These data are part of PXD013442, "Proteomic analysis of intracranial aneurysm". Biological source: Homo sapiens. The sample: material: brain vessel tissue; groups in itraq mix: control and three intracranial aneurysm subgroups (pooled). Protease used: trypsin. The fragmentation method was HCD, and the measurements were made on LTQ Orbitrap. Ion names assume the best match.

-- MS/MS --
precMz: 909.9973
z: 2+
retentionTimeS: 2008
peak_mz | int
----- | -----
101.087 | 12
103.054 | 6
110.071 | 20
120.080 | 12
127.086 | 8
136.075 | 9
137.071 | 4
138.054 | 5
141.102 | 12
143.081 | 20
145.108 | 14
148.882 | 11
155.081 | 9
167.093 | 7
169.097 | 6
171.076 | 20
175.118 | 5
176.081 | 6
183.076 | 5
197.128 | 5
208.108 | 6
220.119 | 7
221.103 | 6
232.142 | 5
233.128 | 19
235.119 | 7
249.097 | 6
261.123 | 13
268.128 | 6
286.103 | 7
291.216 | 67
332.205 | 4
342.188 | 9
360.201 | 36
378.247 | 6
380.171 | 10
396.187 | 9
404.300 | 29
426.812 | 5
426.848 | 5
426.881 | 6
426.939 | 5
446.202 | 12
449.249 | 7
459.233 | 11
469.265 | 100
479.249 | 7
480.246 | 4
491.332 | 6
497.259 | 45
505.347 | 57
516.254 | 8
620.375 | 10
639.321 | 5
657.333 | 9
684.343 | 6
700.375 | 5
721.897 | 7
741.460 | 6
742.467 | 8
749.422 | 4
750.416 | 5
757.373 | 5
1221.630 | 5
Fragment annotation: H immonium (110.071), Y immonium (136.075), b1 (232.142), int(PY-CO) (233.128), int(HP) (235.119), int(PY) (261.123), y1 (291.216), a2 (332.205), b2-H2O (342.188), b2 (360.201), y2 (404.300), a3 (469.265), b3-H2O (479.249), b3 (497.259), y3 (505.347), y4 (620.375), y5 (749.422), b5 (757.373)
Assignment: [iTRAQ4plex]-SQHPYVLTEDTLK[iTRAQ4plex]
Certainty: very high, 99%
Could also be: -
Theoretical neutral mass: 1817.9767 Da
Mass error: +1.8 ppm
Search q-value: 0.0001
From protein: Collagen alpha-3(VI) chain (COL6A3, P12111)
Protein positions: 1919-1931
Organism: Homo sapiens
Residues the ladder does not order: P4-Y5, V6-T8